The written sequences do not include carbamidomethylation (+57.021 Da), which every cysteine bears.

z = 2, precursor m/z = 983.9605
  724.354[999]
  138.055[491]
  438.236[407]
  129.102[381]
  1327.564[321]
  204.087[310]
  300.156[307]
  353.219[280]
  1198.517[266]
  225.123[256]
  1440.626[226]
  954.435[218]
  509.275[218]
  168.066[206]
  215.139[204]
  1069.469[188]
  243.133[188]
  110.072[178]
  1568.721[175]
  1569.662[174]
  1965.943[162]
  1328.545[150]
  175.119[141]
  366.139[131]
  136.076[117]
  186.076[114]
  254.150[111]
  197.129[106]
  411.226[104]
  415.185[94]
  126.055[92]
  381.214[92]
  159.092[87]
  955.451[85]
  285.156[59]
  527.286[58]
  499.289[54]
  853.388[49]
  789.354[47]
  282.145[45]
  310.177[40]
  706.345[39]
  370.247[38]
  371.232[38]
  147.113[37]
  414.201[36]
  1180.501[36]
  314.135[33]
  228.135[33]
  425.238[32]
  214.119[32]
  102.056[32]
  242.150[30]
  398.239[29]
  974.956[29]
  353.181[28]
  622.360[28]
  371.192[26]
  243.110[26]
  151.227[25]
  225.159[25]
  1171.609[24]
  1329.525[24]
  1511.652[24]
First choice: ELGVGAIEEDTEPTDTYK (confidence 99%)
Theoretical neutral mass: 1965.9055 Da
Error: +0.5 ppm
Explained intensity: 63%
Backbone bonds with an ion: 14 of 17
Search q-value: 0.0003
Protein: aspartate--tRNA ligase (Tb06.28P18.1030, Q585M3)
Position in protein: 374-391
Taxon: Trypanosoma brucei
Neutral mass: 1965.906 Da
Order taken from the database: E1-L2, P13-D15
Peak assignments:
724.354	y6
438.236	b5-H2O
129.102	y1-H2O
1327.564	y11
300.156	b3
1198.517	y10
225.123	b2-H2O
1440.626	y12
954.435	y8
509.275	b6-H2O
215.139	a2
1069.469	y9
243.133	b2
1568.721	y14
136.076	imm. Y
411.226	y3
415.185	internal PTDT
381.214	b4-H2O
285.156	internal GVGA
527.286	b6
499.289	a6
853.388	y7
282.145	b3-H2O
310.177	y2
706.345	y6-H2O
147.113	y1
1180.501	y10-H2O
314.135	internal PTD
228.135	internal VGA
214.119	internal GVG
102.056	a1
242.150	internal GAI
974.956	prec-H2O 2+
622.360	b7-H2O
371.192	internal GAIE
1511.652	y13

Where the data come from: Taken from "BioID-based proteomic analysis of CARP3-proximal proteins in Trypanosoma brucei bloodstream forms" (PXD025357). Organism(s): Trypanosoma brucei. Sample conditions: material: cells; time: bloodstream form. The protease used was trypsin. The instrument used was Q Exactive. Processing: isotope clusters collapsed and converted to charge 1; other peaks left as measured.